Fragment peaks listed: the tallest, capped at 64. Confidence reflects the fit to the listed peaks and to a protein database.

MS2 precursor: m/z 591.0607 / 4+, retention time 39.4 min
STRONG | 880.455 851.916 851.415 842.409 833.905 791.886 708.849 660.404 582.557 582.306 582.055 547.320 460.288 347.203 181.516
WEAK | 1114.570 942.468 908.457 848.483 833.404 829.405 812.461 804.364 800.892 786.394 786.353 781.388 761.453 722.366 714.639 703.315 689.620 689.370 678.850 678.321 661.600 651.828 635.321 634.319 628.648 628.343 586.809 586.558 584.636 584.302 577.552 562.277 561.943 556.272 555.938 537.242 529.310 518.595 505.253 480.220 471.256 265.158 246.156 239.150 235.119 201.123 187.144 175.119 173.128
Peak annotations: 173.13: internal-LS-CO | 175.12: y1 | 201.12: internal-LS | 235.12: internal-PH | 239.15: b2-H2O | 246.16: y2 | 265.16: y5-H2O 2+ | 347.20: y3 | 460.29: y4 | 471.26: b4 | 480.22: internal-PHSTG | 505.25: b14 3+ | 529.31: y5-H2O | 537.24: internal-PHSTGG | 547.32: y5 | 586.56: precursor-H2O 4+ | 586.81: precursor-NH3 4+ | 634.32: b5 | 651.83: b11 2+ | 660.40: y6 | 708.85: b13 2+ | 761.45: y7 | 781.39: b6 | 791.89: b15-H2O 2+ | 800.89: b15 2+ | 842.41: b16-H2O 2+ | 848.48: y8 | 851.42: b16 2+ | 851.92: b16 2+ 13C | 880.46: b7 | 942.47: b18-H2O 2+ | 1114.57: b9
Peptide call: KQVDYFVPHSTGGPSTLSLTAR [very strong, 99%]
Mods: none
Chemical formula: C105H165N29O33
Intensity explained: 64%
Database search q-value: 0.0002
Protein match: Uncharacterized protein (CHLRE_11g469000v5, A8JC52)
Taxon: Chlamydomonas reinhardtii
Stretches of unproven order: K1-D4, P8-H9, S10-T11

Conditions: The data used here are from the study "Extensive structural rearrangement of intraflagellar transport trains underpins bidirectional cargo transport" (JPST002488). Biological source: Chlamydomonas reinhardtii. Recorded for this sample: strain: CC-4422 (dhc1b-3, mt+); genotype: dhc1b-3 temperature-sensitive dynein-2 heavy chain mutant; material: cilia; treatment: 34 °C for 10 hours, in situ DSSO cross-linking; medium: Tris-acetate-phosphate (TAP); extract: DSSO cross-linked peptides, size exclusion chromatography fraction; fraction: SEC C4. Digestion: trypsin. MS instrument: Orbitrap Eclipse.